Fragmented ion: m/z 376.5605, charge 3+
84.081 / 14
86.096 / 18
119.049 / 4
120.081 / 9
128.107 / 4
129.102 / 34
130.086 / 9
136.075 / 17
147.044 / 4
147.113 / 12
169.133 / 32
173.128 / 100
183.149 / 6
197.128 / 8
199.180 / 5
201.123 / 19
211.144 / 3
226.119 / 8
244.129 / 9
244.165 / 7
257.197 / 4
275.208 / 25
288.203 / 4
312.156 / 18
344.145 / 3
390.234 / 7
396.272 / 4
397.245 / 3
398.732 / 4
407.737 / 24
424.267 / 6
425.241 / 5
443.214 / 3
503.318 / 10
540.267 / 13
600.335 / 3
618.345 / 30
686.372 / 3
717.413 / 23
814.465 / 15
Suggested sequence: SLLPVDLDKK (confident)
Mods: none
Molecular formula: C51H90N12O16
Precursor error: -0.1 ppm
Bonds covered: 8 of 9
Protein: Canalicular multispecific organic anion transporter 1 (KIW84_013641, A0A9D5GY39)
Measured neutral mass: 1126.660 Da
Fragment assignments: 147.113 is y1, 275.208 is y2, 390.234 is y3, 503.318 is y4, 618.345 is y5, 717.413 is y6, 814.465 is y7, 407.737 is y7²⁺, 201.123 is b2, 129.102 is y1-H2O, 130.086 is y1-NH3, 257.197 is y2-H2O, 600.335 is y5-H2O, 398.732 is y7-H2O²⁺, 173.128 is a2, 169.133 is int PV-CO, 183.149 is int LP-CO, 197.128 is int PV, 211.144 is int LP, 244.129 is int DK, 312.156 is int PVD, 344.145 is int DLD, 425.241 is int LPVD, 443.214 is int VDLD, 540.267 is int PVDLD, 84.081 is imm(K-NH3), 86.096 is imm(L/I)

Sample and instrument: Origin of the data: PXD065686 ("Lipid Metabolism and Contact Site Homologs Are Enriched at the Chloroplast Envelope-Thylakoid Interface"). The specimen is from Lathyrus oleraceus. Peptides were generated by digestion with trypsin. The data come from Orbitrap Eclipse.